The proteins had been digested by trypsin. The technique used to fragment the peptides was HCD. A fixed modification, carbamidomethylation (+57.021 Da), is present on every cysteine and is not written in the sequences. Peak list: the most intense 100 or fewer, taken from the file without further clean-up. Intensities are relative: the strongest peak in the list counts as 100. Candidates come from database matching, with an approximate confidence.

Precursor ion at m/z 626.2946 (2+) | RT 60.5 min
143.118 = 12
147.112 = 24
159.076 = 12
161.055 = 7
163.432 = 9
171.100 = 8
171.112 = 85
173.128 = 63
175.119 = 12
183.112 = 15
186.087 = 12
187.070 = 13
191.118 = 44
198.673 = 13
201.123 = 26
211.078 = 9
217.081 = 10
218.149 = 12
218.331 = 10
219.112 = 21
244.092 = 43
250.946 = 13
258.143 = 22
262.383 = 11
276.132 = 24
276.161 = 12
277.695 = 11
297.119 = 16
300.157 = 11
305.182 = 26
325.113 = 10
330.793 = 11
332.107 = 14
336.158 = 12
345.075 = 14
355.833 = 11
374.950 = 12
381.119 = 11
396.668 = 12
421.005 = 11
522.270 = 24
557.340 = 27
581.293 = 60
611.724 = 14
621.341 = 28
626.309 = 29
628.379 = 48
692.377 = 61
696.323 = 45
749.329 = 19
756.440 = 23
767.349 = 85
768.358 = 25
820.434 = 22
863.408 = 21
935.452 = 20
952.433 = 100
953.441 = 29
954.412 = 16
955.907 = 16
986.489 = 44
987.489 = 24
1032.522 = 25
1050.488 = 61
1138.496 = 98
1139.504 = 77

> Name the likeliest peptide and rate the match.
IGEGQADFESAK, very high

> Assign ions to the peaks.
a2+ 143.118
y1+ 147.112
b2+ 171.112
y2-NH3+ 201.123
y2+ 218.149
internal-GEG 244.092
b3+ 300.157
y3+ 305.182
y5+ 581.293
y6+ 696.323
y7-H2O+ 749.329
y7+ 767.349
y7+ isotope 768.358
y9+ 952.433
y9+ isotope 953.441
y11+ 1138.496
y11+ isotope 1139.504
Likely interfering peptide: VTDDQAVM(ox)LSR [z=2] - y1+ 175.119, y4+ 522.270, y5+ 621.341, y6+ 692.377, y7+ 820.434, y8+ 935.452, y9+ 1050.488